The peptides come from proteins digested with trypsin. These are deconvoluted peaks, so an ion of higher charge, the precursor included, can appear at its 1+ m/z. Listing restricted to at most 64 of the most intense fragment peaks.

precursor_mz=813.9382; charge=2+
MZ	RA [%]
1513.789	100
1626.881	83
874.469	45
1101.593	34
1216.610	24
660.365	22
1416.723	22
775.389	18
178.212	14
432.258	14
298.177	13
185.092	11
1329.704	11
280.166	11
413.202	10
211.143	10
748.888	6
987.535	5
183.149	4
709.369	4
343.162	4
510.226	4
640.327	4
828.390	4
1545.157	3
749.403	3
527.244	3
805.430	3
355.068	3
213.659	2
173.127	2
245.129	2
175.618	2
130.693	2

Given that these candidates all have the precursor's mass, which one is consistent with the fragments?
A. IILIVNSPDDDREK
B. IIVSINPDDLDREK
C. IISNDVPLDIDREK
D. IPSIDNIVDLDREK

Candidate D. How many b and y ions does each candidate match? 2 for A, 4 for B, 4 for C and 13 for D.

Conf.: 99%
Ions assigned: 1513.789 (y13); 874.469 (y7); 1101.593 (y9); 1216.610 (y10); 660.365 (y5); 1416.723 (y12); 775.389 (y6); 432.258 (y3); 298.177 (b3); 185.092 (internal PS); 1329.704 (y11); 280.166 (b3-H2O); 413.202 (internal PSID); 211.143 (b2); 748.888 (y13-NH3^2+); 987.535 (y8); 183.149 (a2); 343.162 (internal IDN); 640.327 (b6); 527.244 (internal PSIDN); 805.430 (precursor-NH3^2+)